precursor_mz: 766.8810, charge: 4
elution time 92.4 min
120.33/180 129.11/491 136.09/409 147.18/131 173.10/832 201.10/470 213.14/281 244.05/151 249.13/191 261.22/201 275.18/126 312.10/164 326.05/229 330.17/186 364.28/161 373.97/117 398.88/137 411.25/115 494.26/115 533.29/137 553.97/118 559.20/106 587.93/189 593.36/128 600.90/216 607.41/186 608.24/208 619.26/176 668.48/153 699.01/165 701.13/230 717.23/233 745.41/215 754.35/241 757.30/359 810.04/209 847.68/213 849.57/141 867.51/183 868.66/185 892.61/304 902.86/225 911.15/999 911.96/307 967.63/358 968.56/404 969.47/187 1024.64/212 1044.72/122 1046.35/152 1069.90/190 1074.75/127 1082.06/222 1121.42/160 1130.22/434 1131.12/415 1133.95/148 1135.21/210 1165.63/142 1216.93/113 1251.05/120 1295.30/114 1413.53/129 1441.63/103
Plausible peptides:
* TVYLSELPDIISDFAADHNSTEEELKK	secure
Modified residues: none | Formula: C135H210N32O49 | Calculated monoisotopic mass: 3063.4924 Da | Error: +0.8 ppm | Bonds covered: 12 of 26 | Protein: Hamartin isoform X1 (tsc1.S, A0A8J0TG50) | Residues: 432-458 | Precursor neutral mass: 3063.495 Da | Order not shown by the fragments: T1-V2, L4-S5, E6-L7, P8-I10, F14-A15, D17-L25
Fragment assignments: 120.33 -> imm F, 129.11 -> y1-H2O, 136.09 -> imm Y, 147.18 -> y1, 173.10 -> a2, 201.10 -> b2, 275.18 -> y2, 364.28 -> b3, 701.13 -> y12^2+, 810.04 -> y14^2+, 867.51 -> y15^2+, 868.66 -> b16^2+, 911.15 -> y16^2+, 967.63 -> y17^2+, 1130.22 -> y20^2+, 1251.05 -> y22^2+

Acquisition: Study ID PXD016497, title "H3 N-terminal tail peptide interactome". Sample species: Xenopus laevis. Conditions of this sample: material: egg extract; extract: biotinylated H3.3 N-terminal tail peptide pull-down, streptavidin beads. The proteins underwent trypsin digestion. Data were collected with HCD fragmentation on Orbitrap Fusion. MS2 resolution: low (0.5 m/z tolerance).